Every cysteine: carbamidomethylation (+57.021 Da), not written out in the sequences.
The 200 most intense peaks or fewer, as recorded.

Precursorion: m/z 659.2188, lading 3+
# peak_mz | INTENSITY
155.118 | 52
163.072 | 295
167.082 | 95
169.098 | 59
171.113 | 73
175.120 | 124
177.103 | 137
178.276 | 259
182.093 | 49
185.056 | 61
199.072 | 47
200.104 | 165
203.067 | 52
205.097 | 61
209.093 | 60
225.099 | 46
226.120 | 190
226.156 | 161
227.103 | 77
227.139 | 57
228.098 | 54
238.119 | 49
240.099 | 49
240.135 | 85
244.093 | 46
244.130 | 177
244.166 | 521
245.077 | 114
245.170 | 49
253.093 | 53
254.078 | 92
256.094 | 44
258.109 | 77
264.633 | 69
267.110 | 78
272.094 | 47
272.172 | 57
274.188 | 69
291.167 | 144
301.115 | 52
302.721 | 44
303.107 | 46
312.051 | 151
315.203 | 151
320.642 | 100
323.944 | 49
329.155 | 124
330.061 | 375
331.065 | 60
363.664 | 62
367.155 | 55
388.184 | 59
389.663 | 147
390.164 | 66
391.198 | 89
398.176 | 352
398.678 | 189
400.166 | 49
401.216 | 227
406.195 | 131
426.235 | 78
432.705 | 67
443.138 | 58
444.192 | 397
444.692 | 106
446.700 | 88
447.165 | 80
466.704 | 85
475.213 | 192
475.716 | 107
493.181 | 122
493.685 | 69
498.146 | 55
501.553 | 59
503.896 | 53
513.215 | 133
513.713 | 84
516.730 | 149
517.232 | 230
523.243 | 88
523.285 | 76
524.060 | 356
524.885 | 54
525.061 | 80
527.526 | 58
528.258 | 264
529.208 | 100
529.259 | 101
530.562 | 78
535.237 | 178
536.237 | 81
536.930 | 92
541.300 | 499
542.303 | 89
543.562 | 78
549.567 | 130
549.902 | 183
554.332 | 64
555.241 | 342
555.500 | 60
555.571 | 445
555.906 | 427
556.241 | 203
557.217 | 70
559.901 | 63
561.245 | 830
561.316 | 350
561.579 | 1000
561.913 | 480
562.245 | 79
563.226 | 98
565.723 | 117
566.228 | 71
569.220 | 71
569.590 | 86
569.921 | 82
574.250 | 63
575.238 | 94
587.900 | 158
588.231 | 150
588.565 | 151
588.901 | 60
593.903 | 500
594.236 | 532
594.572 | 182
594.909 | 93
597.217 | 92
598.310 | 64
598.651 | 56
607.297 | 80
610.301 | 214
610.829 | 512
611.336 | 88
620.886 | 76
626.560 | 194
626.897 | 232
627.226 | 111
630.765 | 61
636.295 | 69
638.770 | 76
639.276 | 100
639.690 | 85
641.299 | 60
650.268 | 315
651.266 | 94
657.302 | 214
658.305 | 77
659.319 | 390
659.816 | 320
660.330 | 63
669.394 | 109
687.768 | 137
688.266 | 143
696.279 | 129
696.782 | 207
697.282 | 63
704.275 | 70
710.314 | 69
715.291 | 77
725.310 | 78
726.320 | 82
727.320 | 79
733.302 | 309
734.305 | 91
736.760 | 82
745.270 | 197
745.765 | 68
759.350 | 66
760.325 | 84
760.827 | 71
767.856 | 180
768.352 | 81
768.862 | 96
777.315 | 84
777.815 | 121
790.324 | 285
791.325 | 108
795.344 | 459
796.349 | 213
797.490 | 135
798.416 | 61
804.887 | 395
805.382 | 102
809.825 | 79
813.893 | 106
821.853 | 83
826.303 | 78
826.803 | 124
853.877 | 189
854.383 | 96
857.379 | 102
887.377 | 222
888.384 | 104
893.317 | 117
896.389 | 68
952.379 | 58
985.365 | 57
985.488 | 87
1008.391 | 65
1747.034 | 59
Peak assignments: 163.07 = y2 +SG; 291.17 = y3 +K; 406.20 = y4 +D; 535.24 = y5 +E; 650.27 = y6 +D; 493.18 = y9^2 +PGT[Phospho]; 391.20 = b3 +KFD; 528.26 = b4 +H; 264.63 = b4^2; 657.30 = b5 +E; 329.16 = b5^2; 388.18 = y4-H2O; 517.23 = y5-H2O; 733.30 = y7-H3PO4; 367.16 = y7-H3PO4^2; 790.32 = y8-H3PO4; 887.38 = y9-H3PO4; 444.19 = y9-H3PO4^2; 320.64 = b5-NH3^2; 726.32 = b6-H3PO4; 363.66 = b6-H3PO4^2; 893.32 = b7-H3PO4; 447.17 = b7-H3PO4^2; 626.56 = prec-H3PO4^3; 400.17 = int. FDH; 529.21 = int. FDHE; 444.69 = y9-H3PO4^2 isotope; 493.69 = y9^2 isotope; 529.26 = b4 isotope; 536.24 = y5 isotope; 626.90 = prec-H3PO4^3 isotope; 627.23 = prec-H3PO4^3 2nd isotope; 651.27 = y6 isotope; 658.31 = b5 isotope; 734.31 = y7-H3PO4 isotope; 791.33 = y8-H3PO4 isotope; 888.38 = y9-H3PO4 isotope
Proposed peptide: KFDHES[Phospho]S[Phospho]PGT[Phospho]DEDKSG - high
Formula: C71H109N20O40P3; Error: +1.2 ppm; Matched intensity: 19%; Bond coverage: 9 of 15

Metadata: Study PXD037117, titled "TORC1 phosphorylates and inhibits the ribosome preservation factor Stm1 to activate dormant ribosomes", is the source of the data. Species listed for the study: Saccharomyces cerevisiae and Homo sapiens. Experimental condition: extract: phosphopeptides (Fe(III)-IMAC enrichment). Measured on Orbitrap Fusion Lumos.